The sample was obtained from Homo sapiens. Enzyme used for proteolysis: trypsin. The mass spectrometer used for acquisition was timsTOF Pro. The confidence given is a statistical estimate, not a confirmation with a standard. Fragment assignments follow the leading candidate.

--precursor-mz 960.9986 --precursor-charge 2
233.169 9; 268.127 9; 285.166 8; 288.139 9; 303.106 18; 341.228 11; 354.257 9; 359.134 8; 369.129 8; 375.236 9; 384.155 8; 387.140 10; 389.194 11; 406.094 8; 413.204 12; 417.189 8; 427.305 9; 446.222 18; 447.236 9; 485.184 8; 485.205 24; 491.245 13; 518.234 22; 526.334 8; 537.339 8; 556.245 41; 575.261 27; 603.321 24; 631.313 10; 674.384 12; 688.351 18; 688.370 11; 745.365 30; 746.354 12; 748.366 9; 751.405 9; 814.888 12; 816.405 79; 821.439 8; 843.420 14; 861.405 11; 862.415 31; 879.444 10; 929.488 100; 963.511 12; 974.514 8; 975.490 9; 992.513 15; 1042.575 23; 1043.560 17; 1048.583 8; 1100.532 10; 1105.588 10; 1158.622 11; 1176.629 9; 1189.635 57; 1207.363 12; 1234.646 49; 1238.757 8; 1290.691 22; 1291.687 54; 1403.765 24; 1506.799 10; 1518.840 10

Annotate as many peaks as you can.
446.222: y_3, 575.261: y_4, 688.351: y_5, 745.365: y_6, 816.405: y_7, 929.488: y_8, 1042.575: y_9, 1189.635: y_10, 1290.691: y_11, 1403.765: y_12, 518.234: b_4, 631.313: b_5, 879.444: b_7, 992.513: b_8, 1105.588: b_9, 1176.629: b_10, 387.140: b_3-H2O, 861.405: b_7-H2O, 974.514: b_8-H2O, 1158.622: b_10-H2O, 603.321: a_5, 288.139: internal C[+71.0371]L

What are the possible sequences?
ETC[+71.0371]LITFLLAGIEC[+71.0371]PR
Chance of being right: 99%

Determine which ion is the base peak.
The signal at m/z 929.488 corresponds to y_8, namely the last 8 residues (LAGIECPR), charge 1+.